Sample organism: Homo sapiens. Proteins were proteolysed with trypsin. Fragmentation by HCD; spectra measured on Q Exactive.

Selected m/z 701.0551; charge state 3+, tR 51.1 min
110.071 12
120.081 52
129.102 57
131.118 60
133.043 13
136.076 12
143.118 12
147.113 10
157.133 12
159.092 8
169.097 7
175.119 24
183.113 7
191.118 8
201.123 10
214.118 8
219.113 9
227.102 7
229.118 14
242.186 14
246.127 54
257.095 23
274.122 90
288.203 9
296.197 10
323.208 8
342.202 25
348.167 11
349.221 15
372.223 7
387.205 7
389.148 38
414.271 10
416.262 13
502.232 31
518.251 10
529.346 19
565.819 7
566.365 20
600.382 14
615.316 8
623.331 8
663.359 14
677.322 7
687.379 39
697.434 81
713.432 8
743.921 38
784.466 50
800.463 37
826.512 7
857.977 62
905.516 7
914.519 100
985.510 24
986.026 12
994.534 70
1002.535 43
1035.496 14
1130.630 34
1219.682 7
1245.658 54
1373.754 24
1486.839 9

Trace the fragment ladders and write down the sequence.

Charge 3+ and m/z 701.0551 put the neutral mass of the precursor at 2100.143 Da.

y ladder (C-terminus first), start = water + proton (19.018):
y1 175.119: +156.101 = R
y2 288.203: +113.084 = L/I
y3 416.262: +128.059 = Q
y4 529.346: +113.084 = L/I
y5 600.382: +71.036 = A
y6 697.434: +97.052 = P
y7 784.466: +87.032 = S
y(n) 1002.535: +218.069 = possibly A + M(+15.99), or M + S (order not shown)
y(n) 1130.630: +128.095 = K
y(n) 1245.658: +115.028 = D
y(n) 1373.754: +128.096 = K
y(n) 1486.839: +113.085 = L/I
Delta (MH+ - last y): 614.31 = an unassigned stretch

Reading from the N-terminal end, the b series starts at a proton (1.007):
b2 274.122: +273.115 = possibly C(+57.02) + L/I, or S + W (order not shown)
b3 387.205: +113.083 = L/I
b4 502.232: +115.027 = D
b5 615.316: +113.084 = L/I

What the steps support is [gap 273.115]LDLLKDK[gap 218.069]SPALQLR; they leave the rest open. L is written for L/I.

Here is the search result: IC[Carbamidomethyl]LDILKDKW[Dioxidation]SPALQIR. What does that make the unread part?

273.115 = IC[Carbamidomethyl] (calculated 273.115)
218.069 = W[Dioxidation] (calculated 218.069)
Its calculated mass is 2100.140 Da, and the precursor gives 2100.143.

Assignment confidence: 90%
Interpreted peaks:
ion	m/z
y15²⁺	914.519
b2	274.122
y6	697.434
y16²⁺	994.534
y14²⁺	857.977
a2	246.127
y10	1245.658
y7	784.466
y8	1002.535
y11²⁺	687.379
internal-C[Carbamidomethyl]LD	389.148
y12²⁺	743.921
y13²⁺	800.463
y9	1130.630
b4	502.232
internal-LDI	342.202
y11	1373.754
y8-NH3	985.510
y1	175.119
y4	529.346
y6²⁺	349.221
internal-LD	229.118
internal-LK	242.186
y16³⁺	663.359
y5	600.382
y3	416.262
immonium C(cam)	133.043
y16-NH3²⁺	986.026
internal-LD-CO	201.123
y12	1486.839
y2	288.203
y10²⁺	623.331
b5	615.316
immonium W	159.092
b3	387.205
y9²⁺	565.819
y15-H2O²⁺	905.516
internal-PA	169.097
internal-KDK	372.223